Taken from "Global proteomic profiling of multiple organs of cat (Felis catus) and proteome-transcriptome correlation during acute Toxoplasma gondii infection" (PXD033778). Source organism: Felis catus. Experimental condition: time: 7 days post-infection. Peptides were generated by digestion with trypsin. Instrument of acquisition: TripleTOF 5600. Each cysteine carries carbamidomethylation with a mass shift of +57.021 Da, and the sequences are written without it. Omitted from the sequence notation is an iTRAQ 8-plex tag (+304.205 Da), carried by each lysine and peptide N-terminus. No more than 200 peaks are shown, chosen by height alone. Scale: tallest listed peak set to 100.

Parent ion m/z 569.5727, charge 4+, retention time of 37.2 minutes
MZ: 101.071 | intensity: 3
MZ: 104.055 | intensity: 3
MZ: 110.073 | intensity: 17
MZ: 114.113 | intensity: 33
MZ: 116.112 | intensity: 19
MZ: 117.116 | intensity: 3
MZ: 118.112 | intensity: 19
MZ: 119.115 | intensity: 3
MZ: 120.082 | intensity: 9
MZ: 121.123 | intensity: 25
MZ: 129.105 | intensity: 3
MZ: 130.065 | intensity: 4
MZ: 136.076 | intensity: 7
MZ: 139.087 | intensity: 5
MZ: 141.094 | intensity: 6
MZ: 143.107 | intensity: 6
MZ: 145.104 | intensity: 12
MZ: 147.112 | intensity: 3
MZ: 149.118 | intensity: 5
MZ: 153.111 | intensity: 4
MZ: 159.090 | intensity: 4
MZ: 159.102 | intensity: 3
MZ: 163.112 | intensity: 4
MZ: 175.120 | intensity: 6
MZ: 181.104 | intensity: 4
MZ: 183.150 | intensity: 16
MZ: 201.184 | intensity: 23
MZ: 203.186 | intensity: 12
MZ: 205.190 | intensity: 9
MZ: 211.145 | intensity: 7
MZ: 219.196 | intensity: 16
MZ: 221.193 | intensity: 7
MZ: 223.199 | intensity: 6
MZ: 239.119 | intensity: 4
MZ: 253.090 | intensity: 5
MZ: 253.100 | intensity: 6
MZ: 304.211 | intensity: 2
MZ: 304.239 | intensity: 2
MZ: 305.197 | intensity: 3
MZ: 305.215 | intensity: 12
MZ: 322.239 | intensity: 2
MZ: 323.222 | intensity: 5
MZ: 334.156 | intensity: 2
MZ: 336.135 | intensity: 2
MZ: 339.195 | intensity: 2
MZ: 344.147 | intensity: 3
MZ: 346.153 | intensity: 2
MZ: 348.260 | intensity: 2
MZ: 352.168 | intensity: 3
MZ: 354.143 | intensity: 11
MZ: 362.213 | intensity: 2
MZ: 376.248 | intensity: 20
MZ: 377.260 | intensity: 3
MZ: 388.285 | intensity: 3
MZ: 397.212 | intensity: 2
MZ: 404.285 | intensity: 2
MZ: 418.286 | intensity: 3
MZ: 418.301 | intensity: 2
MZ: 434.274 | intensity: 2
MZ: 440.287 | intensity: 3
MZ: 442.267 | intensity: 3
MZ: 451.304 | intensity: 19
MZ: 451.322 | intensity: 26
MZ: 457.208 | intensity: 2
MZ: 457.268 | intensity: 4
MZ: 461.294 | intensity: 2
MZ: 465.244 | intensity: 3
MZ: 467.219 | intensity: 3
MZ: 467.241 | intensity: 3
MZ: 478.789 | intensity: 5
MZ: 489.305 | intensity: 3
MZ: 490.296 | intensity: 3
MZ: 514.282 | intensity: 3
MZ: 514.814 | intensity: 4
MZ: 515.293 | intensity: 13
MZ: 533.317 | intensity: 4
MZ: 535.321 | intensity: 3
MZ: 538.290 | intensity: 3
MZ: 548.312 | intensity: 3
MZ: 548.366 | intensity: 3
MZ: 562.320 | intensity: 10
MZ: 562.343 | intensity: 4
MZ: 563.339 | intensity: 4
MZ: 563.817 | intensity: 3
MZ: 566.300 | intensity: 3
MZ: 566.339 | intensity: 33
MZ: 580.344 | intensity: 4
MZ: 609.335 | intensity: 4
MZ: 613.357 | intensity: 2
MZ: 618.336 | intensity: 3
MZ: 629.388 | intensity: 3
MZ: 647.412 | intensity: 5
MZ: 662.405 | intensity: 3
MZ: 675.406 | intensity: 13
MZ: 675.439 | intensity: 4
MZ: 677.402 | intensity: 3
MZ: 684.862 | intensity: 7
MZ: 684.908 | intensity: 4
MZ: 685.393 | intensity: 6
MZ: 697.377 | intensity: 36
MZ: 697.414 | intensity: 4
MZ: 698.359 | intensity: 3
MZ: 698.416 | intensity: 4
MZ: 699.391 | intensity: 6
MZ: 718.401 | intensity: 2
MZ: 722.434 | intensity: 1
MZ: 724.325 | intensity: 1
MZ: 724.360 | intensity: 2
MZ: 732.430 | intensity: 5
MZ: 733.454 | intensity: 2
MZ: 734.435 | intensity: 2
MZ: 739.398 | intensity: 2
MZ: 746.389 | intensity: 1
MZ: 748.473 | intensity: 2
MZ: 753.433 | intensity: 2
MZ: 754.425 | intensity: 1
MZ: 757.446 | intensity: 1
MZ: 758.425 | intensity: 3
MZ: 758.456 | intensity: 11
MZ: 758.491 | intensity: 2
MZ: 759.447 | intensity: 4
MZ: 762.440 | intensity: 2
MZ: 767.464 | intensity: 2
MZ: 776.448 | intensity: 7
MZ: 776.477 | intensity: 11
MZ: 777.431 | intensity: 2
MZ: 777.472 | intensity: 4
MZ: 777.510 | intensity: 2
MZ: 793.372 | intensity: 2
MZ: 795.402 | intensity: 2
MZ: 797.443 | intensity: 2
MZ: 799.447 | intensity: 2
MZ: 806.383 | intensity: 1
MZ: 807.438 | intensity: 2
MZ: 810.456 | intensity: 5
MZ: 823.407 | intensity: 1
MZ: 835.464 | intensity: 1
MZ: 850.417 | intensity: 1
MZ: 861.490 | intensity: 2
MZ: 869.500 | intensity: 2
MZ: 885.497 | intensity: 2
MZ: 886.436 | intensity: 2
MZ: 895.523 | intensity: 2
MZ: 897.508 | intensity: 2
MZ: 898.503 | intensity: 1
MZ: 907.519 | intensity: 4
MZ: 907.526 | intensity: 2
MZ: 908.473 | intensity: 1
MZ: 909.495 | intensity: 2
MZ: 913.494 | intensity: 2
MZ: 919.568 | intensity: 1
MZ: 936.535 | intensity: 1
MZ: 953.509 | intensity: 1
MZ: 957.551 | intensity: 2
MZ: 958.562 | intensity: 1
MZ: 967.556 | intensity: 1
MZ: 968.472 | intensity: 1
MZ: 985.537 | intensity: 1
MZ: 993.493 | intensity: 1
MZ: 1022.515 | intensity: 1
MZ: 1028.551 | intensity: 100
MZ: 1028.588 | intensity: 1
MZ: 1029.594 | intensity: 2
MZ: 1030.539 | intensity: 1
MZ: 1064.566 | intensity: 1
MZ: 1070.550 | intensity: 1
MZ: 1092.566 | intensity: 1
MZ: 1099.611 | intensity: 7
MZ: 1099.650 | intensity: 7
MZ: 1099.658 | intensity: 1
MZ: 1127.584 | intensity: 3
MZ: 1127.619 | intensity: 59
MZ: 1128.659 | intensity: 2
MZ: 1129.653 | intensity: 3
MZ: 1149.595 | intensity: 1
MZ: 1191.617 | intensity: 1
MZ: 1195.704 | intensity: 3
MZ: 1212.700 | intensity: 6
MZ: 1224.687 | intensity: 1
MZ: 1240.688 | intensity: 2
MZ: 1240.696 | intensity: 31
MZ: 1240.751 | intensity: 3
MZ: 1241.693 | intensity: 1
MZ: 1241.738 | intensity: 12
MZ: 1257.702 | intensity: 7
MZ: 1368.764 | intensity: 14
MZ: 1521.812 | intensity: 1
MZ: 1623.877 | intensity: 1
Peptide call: AWLTHDVLQPLMDK, 99%
PTMs: only the fixed ones
Bond coverage: 13 of 13
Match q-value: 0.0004
Peak annotations: y1 +K at 451.322, y2 +D at 566.339, y3 +M at 697.377, y4 +L at 810.456, y5 +P at 907.519, b1 +A at 376.248, b2 +W at 562.320, b3 +L at 675.406, b4 +T at 776.448, b5(2+) +H at 457.268, b6 +D at 1028.551, b7 +V at 1127.619, b8 +L at 1240.696, b9 +Q at 1368.764, b4-18 at 758.456, b5-18 at 895.523, a1 at 348.260, a3 at 647.412, a7 at 1099.611, a8 at 1212.700, PL-28 internal at 183.150, PL internal at 211.145, HD internal at 253.090, PLMD internal at 457.208, HDVL internal at 465.244, immonium Q at 101.071, immonium M at 104.055, immonium H at 110.073, immonium W at 159.090, reporter at 114.113, reporter at 116.112, reporter at 117.116, reporter at 118.112, reporter at 119.115, b8 M+1 at 1241.693